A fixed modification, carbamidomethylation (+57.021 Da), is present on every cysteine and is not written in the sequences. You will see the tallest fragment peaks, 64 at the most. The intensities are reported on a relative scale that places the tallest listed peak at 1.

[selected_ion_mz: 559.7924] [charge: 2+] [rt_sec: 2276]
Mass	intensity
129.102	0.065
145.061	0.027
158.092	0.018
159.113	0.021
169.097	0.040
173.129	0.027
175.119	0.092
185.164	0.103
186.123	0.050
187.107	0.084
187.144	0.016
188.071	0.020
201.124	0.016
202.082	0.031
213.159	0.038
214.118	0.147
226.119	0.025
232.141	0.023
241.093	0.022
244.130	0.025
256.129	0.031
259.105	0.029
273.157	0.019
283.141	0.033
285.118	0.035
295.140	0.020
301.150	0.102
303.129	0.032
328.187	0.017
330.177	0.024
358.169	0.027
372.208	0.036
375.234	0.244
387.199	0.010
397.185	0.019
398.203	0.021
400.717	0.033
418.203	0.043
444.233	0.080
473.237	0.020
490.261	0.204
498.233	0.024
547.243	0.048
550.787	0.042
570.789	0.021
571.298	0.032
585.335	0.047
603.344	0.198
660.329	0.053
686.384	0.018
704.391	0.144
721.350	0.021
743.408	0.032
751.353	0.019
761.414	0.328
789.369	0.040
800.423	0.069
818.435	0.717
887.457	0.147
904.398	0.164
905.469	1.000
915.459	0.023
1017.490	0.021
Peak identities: y1 +R = 175.119 | y3 +SL = 375.234 | y4 +D = 490.261 | y5 +I = 603.344 | y6 +T = 704.391 | y7 +G = 761.414 | y8 +G = 818.435 | y9 +S = 905.469 | b3 +GGV = 214.118 | b4 +S = 301.150 | b5 +G = 358.169 | y1-NH3 = 158.092 | y4-NH3 = 473.237 | y5-H2O = 585.335 | y6-H2O = 686.384 | y7-H2O = 743.408 | y7-H2O^2+ = 372.208 | y8-H2O = 800.423 | y8-H2O^2+ = 400.717 | y9-H2O = 887.457 | y9-H2O^2+ = 444.233 | b4-H2O = 283.141 | b6-H2O = 397.185 | b7-H2O = 498.233 | a3 = 186.123 | a4 = 273.157 | a5 = 330.177 | precursor-H2O^2+ = 550.787 | int. SG = 145.061 | int. VS-CO = 159.113 | int. VS-H2O = 169.097 | int. SL-CO = 173.129 | int. VS = 187.107 | int. SL = 201.124 | int. SGG = 202.082 | int. GVS-H2O = 226.119 | int. GVS = 244.130 | int. SGGT = 303.129
Best hit: GGVSGGTIDSLR (99%)
Modified residues: none; Molecular formula: C45H79N15O18; Bonds covered: 8 of 11; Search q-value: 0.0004

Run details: Digested with trypsin. MS instrument: Q Exactive | fragmentation: HCD.